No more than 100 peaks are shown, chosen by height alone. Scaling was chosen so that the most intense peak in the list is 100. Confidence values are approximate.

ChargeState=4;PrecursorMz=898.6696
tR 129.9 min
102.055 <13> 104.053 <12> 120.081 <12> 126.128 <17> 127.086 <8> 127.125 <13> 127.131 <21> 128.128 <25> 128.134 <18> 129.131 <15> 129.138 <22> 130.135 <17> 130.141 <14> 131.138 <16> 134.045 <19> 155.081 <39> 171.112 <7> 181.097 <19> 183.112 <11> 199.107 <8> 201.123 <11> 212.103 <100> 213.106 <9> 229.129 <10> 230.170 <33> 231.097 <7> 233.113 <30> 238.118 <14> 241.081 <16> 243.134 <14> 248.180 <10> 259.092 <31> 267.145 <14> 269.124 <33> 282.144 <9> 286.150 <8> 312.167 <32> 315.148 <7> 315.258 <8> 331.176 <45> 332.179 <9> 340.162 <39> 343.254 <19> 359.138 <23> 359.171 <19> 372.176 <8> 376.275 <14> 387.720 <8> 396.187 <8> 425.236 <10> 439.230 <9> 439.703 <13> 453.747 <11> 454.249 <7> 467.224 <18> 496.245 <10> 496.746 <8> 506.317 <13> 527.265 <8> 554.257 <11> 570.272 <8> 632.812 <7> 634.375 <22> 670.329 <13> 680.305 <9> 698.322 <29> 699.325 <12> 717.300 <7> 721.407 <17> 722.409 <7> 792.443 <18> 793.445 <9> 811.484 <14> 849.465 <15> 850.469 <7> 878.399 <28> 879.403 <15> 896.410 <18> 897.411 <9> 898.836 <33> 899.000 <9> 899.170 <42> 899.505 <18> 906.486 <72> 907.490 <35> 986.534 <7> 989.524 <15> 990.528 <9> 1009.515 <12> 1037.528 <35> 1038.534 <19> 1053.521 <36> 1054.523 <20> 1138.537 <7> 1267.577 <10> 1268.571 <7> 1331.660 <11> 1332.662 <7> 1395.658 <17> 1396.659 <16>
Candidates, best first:
* [TMT6plex]-LYQSAGGM[Oxidation]PGGMPGGFPGGGAPPSGGASSGPTIEEVD 90%
PTMs: a TMT 6/10/11-plex tag on the N-terminus and oxidation on M8
Calculated mass: 3590.6497 Da
Explained intensity: 54%
Bond coverage: 11 of 36
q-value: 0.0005
Protein match: Heat shock cognate 71 kDa protein (Hspa8, P63017)
Position in protein: 610-646
Neutral mass: 3590.649 Da
Stretches of unproven order: P9-M12, P13-E35
What each peak is:
- y1, 134.045
- y2, 233.113
- b1, 343.254
- b2, 506.317
- b3, 634.375
- b4, 721.407
- b5, 792.443
- b6, 849.465
- b7, 906.486
- b8, 1053.521
- b12, 1395.658
- b8-64, 989.524
- b12-64, 1331.660
- a1, 315.258
- int(PGG), 212.103
- int(PGGG), 269.124
- int(PPS), 282.144
- int(PGGGA), 340.162
- int(GGM[Oxidation]P), 359.138
- int(PGGF), 359.171
- int(IEE), 372.176
- int(PPSGG), 396.187
- int(PPSGGA), 467.224
- int(PTIEE), 570.272
- immonium E, 102.055
- immonium M, 104.053
- immonium F, 120.081
- cleaved tag, 230.170
- tag reporter, 126.128
- tag reporter, 127.125
- tag reporter, 127.131
- tag reporter, 128.128
- tag reporter, 128.134
- tag reporter, 129.131
- tag reporter, 129.138
- tag reporter, 130.135
- tag reporter, 130.141
- tag reporter, 131.138
- int(PGG)+i, 213.106
- b4+i, 722.409
- b5+i, 793.445
- b6+i, 850.469
- b7+i, 907.490
- b8-64+i, 990.528
- b8+i, 1054.523
- b12-64+i, 1332.662
- b12+i, 1396.659

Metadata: The sample comes from Mus musculus. Experimental condition: material: primary lung fibroblasts; tmt channels: control, hypoosmotic, hyperosmotic, low temperature, high temperature (duplicates) mixed in one run. The protein sample was treated with trypsin for digestion. The mass spectrometer used was Q Exactive, with HCD as the fragmentation method.